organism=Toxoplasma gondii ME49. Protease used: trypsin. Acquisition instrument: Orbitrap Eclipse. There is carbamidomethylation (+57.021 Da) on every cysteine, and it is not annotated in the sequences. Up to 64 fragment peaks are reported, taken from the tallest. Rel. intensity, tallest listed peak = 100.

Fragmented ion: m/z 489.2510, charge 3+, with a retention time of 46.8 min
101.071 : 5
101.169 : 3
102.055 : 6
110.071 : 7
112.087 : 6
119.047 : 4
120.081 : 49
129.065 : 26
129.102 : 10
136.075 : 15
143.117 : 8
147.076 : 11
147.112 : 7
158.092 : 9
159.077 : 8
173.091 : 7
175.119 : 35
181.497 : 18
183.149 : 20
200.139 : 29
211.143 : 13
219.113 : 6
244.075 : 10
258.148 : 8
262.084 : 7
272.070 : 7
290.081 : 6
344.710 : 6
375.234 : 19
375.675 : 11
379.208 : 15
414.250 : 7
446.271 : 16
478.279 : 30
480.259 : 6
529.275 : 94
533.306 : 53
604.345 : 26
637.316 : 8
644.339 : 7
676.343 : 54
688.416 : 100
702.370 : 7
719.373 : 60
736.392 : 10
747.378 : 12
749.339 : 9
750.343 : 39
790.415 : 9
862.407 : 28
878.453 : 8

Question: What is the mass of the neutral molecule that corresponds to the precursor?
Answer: The m/z less the proton mass (1.00728), all multiplied by 3, is 1464.731 Da.

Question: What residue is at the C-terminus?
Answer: Arginine, R.

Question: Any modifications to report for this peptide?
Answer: No.

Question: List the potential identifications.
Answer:
- RGSLDFADASATVR (prob. 99%)

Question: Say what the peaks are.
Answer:
b5	529.275
y7	719.373
b6	676.343
y5	533.306
F immonium	120.081
y1	175.119
b8	862.407
y6	604.345
y3	375.234
y4	446.271
b7	747.378
y1-NH3	158.092
y8	790.415
y5-H2O++	258.148
b13-H2O++	637.316
internal AS	159.077
internal AT	173.091
b4	414.250
internal FA	219.113
R-NH3 immonium	112.087

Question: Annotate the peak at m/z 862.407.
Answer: The peak at m/z 862.407 is the ion b8, which here means the first 8 residues (RGSLDFAD), charge 1+.